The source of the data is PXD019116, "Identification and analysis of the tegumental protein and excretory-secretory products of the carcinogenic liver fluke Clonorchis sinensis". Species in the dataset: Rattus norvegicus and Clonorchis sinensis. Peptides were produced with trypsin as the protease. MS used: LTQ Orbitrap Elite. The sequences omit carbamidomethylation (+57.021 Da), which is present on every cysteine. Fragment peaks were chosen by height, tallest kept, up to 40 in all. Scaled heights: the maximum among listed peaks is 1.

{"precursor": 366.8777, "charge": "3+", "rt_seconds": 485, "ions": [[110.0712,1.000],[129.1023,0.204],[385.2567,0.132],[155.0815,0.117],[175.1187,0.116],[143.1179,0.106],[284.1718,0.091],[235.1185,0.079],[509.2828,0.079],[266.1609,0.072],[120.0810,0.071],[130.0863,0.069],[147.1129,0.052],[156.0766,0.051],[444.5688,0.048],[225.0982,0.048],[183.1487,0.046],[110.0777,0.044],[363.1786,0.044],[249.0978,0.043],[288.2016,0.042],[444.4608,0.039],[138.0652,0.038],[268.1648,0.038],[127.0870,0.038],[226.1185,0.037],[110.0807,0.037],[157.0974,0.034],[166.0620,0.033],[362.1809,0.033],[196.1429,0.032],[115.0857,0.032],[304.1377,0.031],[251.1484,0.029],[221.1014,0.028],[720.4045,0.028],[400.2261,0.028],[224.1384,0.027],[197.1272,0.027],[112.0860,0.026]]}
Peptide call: QLHPTHPIR - 90%
Formula: C49H79N17O12
Intensity explained: 48%
Backbone bonds with an ion: 4 of 8
Measured neutral mass: 1097.611 Da
Stretches of unproven order: Q1-H3, P4-H6
Peak annotations: 175.1187 -> y(1) | 288.2016 -> y(2) | 385.2567 -> y(3) | 720.4045 -> y(6) | 224.1384 -> b(2)-H2O | 362.1809 -> b(3)-NH3 | 235.1185 -> int(HP) | 251.1484 -> int(LH) | 110.0712 -> immonium H | 112.0860 -> immonium R-NH3